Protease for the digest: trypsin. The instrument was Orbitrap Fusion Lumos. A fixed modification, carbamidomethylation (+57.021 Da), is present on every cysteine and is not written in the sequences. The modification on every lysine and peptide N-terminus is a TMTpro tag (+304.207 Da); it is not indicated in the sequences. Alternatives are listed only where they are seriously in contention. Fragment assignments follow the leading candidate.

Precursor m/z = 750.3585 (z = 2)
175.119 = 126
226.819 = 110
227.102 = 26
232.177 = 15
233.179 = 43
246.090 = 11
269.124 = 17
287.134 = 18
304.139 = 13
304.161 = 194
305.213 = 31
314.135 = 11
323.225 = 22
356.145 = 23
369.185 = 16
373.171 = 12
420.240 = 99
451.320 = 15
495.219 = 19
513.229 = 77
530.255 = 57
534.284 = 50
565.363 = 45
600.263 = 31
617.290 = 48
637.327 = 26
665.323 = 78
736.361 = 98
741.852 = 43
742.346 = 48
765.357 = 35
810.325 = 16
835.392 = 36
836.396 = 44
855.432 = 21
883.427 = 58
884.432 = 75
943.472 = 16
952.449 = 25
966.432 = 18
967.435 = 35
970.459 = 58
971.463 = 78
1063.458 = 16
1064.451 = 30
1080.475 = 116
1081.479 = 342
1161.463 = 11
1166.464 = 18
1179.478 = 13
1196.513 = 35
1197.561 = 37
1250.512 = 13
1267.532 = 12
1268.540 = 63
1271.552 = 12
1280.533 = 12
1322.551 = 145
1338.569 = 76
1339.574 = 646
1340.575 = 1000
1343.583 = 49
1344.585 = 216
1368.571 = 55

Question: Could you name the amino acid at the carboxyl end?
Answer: Arginine, i.e. R.

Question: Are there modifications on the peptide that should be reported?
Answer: Modifications to report: none.

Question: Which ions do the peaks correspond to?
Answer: y1 +R 175.119, y2 +E 304.161, y4 +PE 530.255, y5 +S 617.290, y7 +AF 835.392, y8 +M 966.432, y9 +N 1080.475, b1 +D 420.240, b2 +N 534.284, b3 +M 665.323, b4 +A 736.361, b5 +F 883.427, b6 +S 970.459, y2-NH3 287.134, y4-NH3 513.229, y5-NH3 600.263, y9-NH3 1063.458, b6-H2O 952.449, a3 637.327, a5 855.432, internal SPE 314.135, internal PEE 356.145, whole tag 305.213

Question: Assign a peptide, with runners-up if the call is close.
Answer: DNMAFSPEER
Conf.: secure, 99%

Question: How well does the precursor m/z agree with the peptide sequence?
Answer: Calc. m/z 750.3596, error -1.5 ppm.

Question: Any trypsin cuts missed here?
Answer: It has none.

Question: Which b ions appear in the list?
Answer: b1, b2, b3, b4, b5 and b6.